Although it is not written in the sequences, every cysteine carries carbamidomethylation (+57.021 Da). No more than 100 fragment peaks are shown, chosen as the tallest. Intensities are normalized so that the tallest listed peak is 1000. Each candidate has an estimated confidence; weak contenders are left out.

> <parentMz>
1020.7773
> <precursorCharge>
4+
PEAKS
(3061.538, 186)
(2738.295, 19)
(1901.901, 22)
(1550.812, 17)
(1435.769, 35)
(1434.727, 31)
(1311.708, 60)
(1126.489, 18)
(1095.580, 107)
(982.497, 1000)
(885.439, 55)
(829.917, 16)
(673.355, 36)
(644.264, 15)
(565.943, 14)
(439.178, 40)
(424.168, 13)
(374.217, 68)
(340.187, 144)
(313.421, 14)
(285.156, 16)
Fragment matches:
ion	m/z
y4	374.22
y7 +ALD	673.36
y9 +PD	885.44
y10 +P	982.50
y11 +L	1095.58
b3 +GNI	285.16
int. PEI	340.19
Candidates:
1) GNIISKEMVGTMNKDAIVFALSNPDPEILPPDALDAGAR	low, 60%

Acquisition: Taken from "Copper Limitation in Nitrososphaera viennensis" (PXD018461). Material from Nitrososphaera viennensis EN76 was analysed. Recorded for this sample: strain: EN76; material: cells; treatment: copper limitation (TETA chelator); time: 13 days; extract: TRIzol protein extract. Protease: trypsin. The peptides were measured on Q Exactive Plus. Note that fragments of known charge are reported as if singly charged.